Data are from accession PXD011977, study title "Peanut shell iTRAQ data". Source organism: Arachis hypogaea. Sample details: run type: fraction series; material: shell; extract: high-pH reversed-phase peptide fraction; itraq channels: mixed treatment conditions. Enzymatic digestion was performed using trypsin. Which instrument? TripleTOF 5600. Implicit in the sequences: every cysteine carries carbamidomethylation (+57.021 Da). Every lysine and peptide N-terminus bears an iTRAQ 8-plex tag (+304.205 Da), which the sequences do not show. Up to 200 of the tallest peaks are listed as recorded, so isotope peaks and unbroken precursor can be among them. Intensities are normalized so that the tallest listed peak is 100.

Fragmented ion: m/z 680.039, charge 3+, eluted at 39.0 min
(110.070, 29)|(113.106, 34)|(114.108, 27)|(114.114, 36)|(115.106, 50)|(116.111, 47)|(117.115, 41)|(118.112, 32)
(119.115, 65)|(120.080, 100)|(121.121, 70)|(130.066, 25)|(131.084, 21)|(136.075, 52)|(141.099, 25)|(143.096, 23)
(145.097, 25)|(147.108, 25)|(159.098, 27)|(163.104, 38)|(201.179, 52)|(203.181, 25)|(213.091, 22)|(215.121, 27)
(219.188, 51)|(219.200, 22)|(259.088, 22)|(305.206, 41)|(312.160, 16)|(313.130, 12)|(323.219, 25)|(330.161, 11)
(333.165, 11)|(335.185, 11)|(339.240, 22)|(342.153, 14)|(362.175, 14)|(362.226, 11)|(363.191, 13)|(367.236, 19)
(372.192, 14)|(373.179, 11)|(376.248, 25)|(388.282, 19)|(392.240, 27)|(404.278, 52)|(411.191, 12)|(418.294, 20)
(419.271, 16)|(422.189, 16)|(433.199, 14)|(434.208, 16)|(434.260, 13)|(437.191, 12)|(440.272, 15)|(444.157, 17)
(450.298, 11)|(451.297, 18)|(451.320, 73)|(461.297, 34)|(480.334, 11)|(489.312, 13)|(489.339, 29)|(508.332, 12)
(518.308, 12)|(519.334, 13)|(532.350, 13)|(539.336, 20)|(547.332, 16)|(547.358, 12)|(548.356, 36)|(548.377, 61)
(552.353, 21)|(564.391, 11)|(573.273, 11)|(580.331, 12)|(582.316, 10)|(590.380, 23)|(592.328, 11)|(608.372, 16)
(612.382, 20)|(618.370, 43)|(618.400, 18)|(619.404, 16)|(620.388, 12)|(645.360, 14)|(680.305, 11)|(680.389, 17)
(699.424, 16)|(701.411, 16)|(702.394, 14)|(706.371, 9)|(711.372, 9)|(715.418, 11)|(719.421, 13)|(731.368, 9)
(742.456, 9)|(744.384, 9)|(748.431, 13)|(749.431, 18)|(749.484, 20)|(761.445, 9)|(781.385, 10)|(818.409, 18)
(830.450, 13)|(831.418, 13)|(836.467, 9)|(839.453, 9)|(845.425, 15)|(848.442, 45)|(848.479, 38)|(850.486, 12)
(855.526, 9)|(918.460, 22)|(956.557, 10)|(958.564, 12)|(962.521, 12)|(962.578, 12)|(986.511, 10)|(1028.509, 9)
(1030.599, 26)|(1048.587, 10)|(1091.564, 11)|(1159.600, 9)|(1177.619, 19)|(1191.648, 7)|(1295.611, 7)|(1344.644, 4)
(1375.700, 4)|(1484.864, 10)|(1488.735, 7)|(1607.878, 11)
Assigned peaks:
reporter: 113.106
reporter: 114.108
reporter: 114.114
reporter: 115.106
reporter: 116.111
reporter: 117.115
reporter: 118.112
reporter: 119.115
reporter: 121.121
b(1): 376.248
y(1): 451.320
b(2): 489.339
y(2): 548.377
a(3): 590.380
b(3): 618.370
b(4)-H2O: 701.411
y(10)-NH3 2+: 702.394
b(4): 719.421
b(5)-H2O: 830.450
b(5): 848.479
b(7): 1048.587
b(8)-H2O: 1159.600
b(8): 1177.619
ID: ALETELSELEAPK
Posterior probability: 0.99
Other contenders: none in contention
Mods: only the fixed ones | Calculated monoisotopic mass: 2037.1455 Da | Explained intensity: 29% | Cleavages seen: 9 of 12 | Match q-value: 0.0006 | From protein: FYVE-type domain-containing protein (Ahy_A03g011738, A0A445DRQ4) | Residues: 704-716 | Measured neutral mass: 2037.095 Da | Stretches of unproven order: L6-S7, L9-A11